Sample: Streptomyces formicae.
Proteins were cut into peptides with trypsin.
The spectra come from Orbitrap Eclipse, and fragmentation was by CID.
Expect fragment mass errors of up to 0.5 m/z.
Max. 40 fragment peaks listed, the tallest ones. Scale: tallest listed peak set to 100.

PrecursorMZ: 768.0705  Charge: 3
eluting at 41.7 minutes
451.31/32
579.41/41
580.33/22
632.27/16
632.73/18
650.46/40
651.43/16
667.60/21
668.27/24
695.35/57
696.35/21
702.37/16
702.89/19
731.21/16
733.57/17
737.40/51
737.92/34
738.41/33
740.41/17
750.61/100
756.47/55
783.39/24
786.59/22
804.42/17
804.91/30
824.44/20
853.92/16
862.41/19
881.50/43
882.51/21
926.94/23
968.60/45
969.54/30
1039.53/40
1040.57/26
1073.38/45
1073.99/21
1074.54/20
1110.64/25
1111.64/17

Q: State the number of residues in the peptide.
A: The peptide has 17 residues.

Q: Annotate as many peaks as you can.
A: 737.40: y4; 968.60: y7; 881.50: y6; 579.41: y2; 1039.53: y8; 650.46: y3; 451.31: y1; 969.54: y7 M+1; 1040.57: y8 M+1; 1110.64: y9; 783.39: b13^2+; 926.94: b16^2+; 882.51: y6 M+1; 824.44: y5; 862.41: b15^2+; 1111.64: y9 M+1; 702.37: b11-H2O^2+; 651.43: y3 M+1

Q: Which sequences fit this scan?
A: C[+57.0215]DDAK[+304.2071]GQLAASGSSAQK[+304.2071]
Probability: 99%

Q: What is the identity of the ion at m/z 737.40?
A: m/z 737.40 = y4; the last 4 residues (SAQK), charge 1+.